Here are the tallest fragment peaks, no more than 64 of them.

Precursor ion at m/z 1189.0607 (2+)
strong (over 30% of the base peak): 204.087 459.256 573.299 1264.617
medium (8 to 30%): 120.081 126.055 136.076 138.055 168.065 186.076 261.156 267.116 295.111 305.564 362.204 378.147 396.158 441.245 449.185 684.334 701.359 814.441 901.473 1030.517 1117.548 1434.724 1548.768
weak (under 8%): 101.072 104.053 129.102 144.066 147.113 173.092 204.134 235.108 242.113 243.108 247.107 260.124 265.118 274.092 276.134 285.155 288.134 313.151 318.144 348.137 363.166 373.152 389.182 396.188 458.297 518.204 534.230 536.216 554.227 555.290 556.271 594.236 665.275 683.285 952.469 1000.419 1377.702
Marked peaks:
101.07: immonium Q
104.05: immonium M
120.08: immonium F
129.10: y(1)-H2O
136.08: immonium Y
147.11: y(1)
173.09: TA internal
204.13: y(2)
235.11: SF internal
242.11: TAS-H2O internal
243.11: QN internal
247.11: YT-H2O internal
260.12: TAS internal
261.16: y(3)
265.12: YT internal
267.12: a(2)
276.13: FQ internal
285.16: NGI internal
295.11: b(2)
313.15: NPT internal
362.20: y(4)
363.17: SFQ internal
378.15: b(3)-H2O
396.16: b(3)
441.25: y(5)-H2O
449.19: b(4)-H2O
459.26: y(5)
536.22: b(5)-H2O
554.23: b(5)
555.29: y(6)-H2O
556.27: y(6)-NH3
573.30: y(6)
683.29: b(6)-H2O
684.33: y(7)-NH3
701.36: y(7)
814.44: y(8)
901.47: y(9)
1000.42: b(9)
1030.52: y(10)
1117.55: y(11)
1264.62: y(12)
1377.70: y(13)
1434.72: y(14)
1548.77: y(15)
Top hit: MYTASFQNGIFSESLQNPTGGK
Confidence: almost certain, 99%
PTMs: none
Elemental formula: C104H157N27O35S
Theoretical neutral mass: 2376.1056 Da
Precursor error: +0.5 ppm
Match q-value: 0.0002
From protein: Cysteine-rich secretory protein LCCL domain-containing 1 (Crispld1, Q8CGD2)
Residues the ladder does not order: M1-Y2, A4-S5, F6-Q7

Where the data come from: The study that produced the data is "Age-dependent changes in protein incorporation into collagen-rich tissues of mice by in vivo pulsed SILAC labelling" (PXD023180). The sample analysed here came from Mus musculus. Recorded for this sample: treatment: pulsed SILAC heavy lysine diet. For digestion, trypsin was used. Fragmentation was carried out by HCD.